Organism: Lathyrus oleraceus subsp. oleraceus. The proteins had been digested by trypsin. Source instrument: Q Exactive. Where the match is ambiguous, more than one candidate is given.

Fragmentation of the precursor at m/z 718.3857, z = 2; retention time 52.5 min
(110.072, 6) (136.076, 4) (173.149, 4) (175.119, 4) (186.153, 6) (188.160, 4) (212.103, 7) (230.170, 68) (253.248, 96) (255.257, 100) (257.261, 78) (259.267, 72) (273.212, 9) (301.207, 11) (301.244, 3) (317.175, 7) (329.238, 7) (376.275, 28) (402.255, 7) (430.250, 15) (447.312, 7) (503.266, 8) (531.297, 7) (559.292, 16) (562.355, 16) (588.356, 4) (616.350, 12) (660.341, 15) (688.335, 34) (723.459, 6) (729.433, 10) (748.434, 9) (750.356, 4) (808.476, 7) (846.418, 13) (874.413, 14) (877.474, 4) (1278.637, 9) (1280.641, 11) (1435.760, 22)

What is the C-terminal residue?
K = lysine.

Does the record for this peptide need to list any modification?
Affirmative: a TMT 6/10/11-plex tag on the N-terminus and a TMT 6/10/11-plex tag on K7.

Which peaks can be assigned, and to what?
mz,ion
376.275,y1 +K(tmt)
562.355,y2 +W
748.434,y3 +W
877.474,y4 +E
301.207,b1 +(tmt)-A
430.250,b2 +E
559.292,b3 +E
688.335,b4 +E
874.413,b5 +W
273.212,a1
402.255,a2
531.297,a3
660.341,a4
846.418,a5
1435.760,precursor
230.170,whole tag

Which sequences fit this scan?
  (tmt)-AEEEWWK(tmt) - 99%

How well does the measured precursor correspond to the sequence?
Theoretical m/z = 718.3847, thus error = +1.3 ppm.

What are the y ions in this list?
y1, y2, y3 and y4.

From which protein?
Co-chaperone protein p23 (KIW84_064525, A0A9D5A8A6, Pisum sativum), residues 82 to 88.